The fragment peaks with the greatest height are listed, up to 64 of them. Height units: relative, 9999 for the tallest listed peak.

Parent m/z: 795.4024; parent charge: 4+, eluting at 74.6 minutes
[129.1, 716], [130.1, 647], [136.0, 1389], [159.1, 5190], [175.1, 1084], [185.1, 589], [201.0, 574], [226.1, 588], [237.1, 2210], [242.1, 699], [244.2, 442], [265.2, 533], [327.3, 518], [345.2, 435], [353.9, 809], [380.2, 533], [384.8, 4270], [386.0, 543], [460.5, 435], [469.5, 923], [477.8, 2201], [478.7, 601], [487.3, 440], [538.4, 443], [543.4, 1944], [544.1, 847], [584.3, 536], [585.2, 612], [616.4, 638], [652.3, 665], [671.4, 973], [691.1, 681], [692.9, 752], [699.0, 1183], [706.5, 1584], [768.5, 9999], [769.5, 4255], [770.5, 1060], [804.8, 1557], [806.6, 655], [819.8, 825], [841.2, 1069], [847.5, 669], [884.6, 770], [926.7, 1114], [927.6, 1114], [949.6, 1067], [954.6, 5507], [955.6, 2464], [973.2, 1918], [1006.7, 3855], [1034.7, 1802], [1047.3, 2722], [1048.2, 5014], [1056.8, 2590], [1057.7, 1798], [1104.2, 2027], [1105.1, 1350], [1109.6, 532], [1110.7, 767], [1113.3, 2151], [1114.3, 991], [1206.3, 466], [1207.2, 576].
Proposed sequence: LEHGFYSNAPQHIWSENTIWPQGVLVR
Reliability: fairly high
Formula: C147H212N40O40; Monoisotopic mass: 3177.5785 Da; Matched intensity: 52%; Cleavages seen: 10 of 26; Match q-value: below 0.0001; Species: Mus musculus
Annotated peaks: 768.5 y7, 954.6 y8, 159.1 Imm-W, 384.8 y7(2+), 769.5 y7 isotope, 1056.8 b18(2+), 955.6 y8 isotope, 477.8 y8(2+), 1113.3 b19(2+), 1104.2 b19-H2O(2+), 543.4 y5, 706.5 y12(2+), 136.0 Imm-Y, 175.1 y1, 841.2 b14(2+), 671.4 y6, 884.6 b15(2+), 584.3 b5, 380.2 b3, 1206.3 b20(2+)

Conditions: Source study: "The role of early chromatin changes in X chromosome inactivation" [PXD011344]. The material is from Mus musculus. Sample details: strain: TX1072 female embryonic stem cell line or derived clone; material: embryonic stem cell nuclear extract; extract: anti-FLAG immunoprecipitation, on-bead digest. The proteins had been digested by trypsin. Instrument used: Orbitrap Fusion. Fragmentation used: HCD. Fragments were measured at unit resolution, so match them within 0.5 m/z.